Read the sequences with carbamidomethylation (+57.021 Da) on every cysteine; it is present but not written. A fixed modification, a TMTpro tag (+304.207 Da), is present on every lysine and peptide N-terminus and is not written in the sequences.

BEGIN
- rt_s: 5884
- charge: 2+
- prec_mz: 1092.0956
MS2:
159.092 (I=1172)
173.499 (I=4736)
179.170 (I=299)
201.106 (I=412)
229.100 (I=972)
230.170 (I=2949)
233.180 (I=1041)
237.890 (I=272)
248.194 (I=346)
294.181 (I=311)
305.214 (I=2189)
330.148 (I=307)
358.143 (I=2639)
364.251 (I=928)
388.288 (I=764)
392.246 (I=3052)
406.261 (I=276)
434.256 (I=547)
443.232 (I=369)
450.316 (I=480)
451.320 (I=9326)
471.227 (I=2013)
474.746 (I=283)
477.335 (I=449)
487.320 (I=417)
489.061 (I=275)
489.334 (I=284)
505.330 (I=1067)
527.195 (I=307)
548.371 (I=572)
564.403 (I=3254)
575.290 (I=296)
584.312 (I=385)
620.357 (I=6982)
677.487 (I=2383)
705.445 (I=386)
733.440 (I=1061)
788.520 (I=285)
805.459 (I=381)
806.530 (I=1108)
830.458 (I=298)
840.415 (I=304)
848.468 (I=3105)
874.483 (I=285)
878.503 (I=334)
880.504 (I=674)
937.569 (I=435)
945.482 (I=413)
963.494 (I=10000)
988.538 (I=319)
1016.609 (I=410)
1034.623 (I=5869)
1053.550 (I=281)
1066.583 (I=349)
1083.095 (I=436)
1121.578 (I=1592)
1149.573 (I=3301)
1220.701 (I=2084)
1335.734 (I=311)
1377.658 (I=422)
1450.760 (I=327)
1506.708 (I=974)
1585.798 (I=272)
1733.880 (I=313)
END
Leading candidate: SLDLDDWPMELIK
Match confidence: 0.99
Modifications: only the fixed ones
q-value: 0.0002
Observed mass: 2182.177 Da
Order not shown by the fragments: none
Ion assignments: 159.092: immonium W; 201.106: PM-CO internal; 229.100: PM internal; 305.214: cleaved tag; 358.143: PME internal; 364.251: a1+; 392.246: b1+; 451.320: y1+; 471.227: PMEL internal; 477.335: a2+; 487.320: b2-H2O+; 505.330: b2+; 564.403: y2+; 584.312: PMELI internal; 620.357: b3+; 677.487: y3+; 705.445: a4+; 733.440: b4+; 788.520: y4-H2O+; 806.530: y4+; 830.458: b5-H2O+; 848.468: b5+; 937.569: y5+; 945.482: b6-H2O+; 963.494: b6+; 1016.609: y6-H2O+; 1034.623: y6+; 1083.095: precursor-H2O++; 1121.578: a7+; 1149.573: b7+; 1220.701: y7+; 1335.734: y8+; 1377.658: b9+; 1450.760: y9+; 1506.708: b10+

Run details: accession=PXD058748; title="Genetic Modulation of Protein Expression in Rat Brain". Sample: Rattus norvegicus. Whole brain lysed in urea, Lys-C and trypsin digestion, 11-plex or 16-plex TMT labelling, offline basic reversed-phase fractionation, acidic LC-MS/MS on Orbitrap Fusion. Experimental condition: material: whole brain. Proteins were digested with trypsin. Instrument = Orbitrap Fusion; fragmentation = HCD.